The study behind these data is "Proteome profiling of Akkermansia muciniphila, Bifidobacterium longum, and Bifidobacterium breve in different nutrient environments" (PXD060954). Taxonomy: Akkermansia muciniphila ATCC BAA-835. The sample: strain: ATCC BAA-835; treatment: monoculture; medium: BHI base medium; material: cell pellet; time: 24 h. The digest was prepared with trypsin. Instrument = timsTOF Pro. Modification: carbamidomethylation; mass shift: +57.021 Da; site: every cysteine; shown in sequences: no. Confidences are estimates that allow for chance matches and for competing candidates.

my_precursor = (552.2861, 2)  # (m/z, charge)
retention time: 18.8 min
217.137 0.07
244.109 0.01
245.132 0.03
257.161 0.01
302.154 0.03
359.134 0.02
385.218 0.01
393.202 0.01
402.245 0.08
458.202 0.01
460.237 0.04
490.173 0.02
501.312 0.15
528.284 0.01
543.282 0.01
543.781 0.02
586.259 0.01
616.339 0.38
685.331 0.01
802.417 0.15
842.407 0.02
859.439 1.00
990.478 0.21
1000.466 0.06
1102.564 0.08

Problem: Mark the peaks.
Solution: 402.25: y3 | 501.31: y4 | 616.34: y5 | 802.42: y6 | 859.44: y7 | 990.48: y8 | 245.13: b2 | 302.15: b3 | 257.16: y2-17 | 385.22: y3-17 | 393.20: y6-17^2 | 842.41: y7-17 | 217.14: a2 | 543.28: prec-18^2 | 244.11: internal GW | 359.13: internal GWD | 458.20: internal GWDV | 490.17: internal MGWD | 543.78: prec-18^2 isotope

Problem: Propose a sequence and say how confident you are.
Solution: LMGWDVQVR
Estimated confidence: almost certain, 99%
Other candidates: n/a

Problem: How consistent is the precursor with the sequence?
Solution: Calculated m/z: 552.2870; error: -1.5 ppm.

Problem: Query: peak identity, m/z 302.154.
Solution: Peak m/z 302.154 -> b3: the first 3 residues (LMG), charge 1+.

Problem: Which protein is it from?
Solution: Transcription termination/antitermination protein NusA (nusA, B2UQQ4), residues 336 to 344.

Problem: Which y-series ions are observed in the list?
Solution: y3, y4, y5, y6, y7 and y8.